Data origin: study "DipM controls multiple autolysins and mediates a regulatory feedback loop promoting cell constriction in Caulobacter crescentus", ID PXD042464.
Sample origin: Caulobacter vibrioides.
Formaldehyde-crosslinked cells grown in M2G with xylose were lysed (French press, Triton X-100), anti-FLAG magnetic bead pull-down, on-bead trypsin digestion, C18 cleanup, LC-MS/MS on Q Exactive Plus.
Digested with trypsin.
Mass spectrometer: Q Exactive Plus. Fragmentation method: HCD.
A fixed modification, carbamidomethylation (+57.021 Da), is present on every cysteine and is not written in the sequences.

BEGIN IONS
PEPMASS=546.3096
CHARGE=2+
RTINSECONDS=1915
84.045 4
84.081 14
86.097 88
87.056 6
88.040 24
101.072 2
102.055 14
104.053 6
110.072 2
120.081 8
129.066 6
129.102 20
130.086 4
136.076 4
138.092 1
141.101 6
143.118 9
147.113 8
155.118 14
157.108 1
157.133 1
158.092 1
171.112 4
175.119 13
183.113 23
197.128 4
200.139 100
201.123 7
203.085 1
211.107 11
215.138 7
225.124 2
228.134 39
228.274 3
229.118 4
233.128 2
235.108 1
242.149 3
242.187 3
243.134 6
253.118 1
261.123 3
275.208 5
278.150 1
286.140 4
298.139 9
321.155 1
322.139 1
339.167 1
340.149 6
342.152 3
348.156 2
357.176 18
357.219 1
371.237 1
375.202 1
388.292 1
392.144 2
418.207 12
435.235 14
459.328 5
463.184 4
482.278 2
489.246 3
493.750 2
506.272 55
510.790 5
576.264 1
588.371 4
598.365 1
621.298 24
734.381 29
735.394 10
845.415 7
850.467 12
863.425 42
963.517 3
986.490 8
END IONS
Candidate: AGLDFEALKK, probability 99%
Modified residues: none
Explained intensity: 33%
From protein: M28-family zinc peptidase (CCNA_03205, A0A0H3CE84)
Residues: 258-267
Species: Caulobacter vibrioides
Fragment ions: 84.045 (imm E-18), 84.081 (imm K-17), 86.097 (imm L/I), 88.040 (imm D), 101.072 (a(2)), 102.055 (imm E), 120.081 (imm F), 129.066 (b(2)), 129.102 (y(1)-18), 130.086 (y(1)-17), 147.113 (y(1)), 242.149 (b(3)), 275.208 (y(2)), 286.140 (GLD internal), 339.167 (b(4)-18), 348.156 (FEA internal), 357.176 (b(4)), 388.292 (y(3)), 392.144 (DFE internal), 459.328 (y(4)), 463.184 (DFEA internal), 482.278 (y(8)^2), 510.790 (y(9)^2), 588.371 (y(5)), 850.467 (y(7))
Probable co-eluting peptide: NLELDAPYR (2+, m/z 545.78): 175.119 (y(1)), 228.134 (b(2)), 435.235 (y(3)), 506.272 (y(4)), 621.298 (y(5)), 734.381 (y(6)), 863.425 (y(7))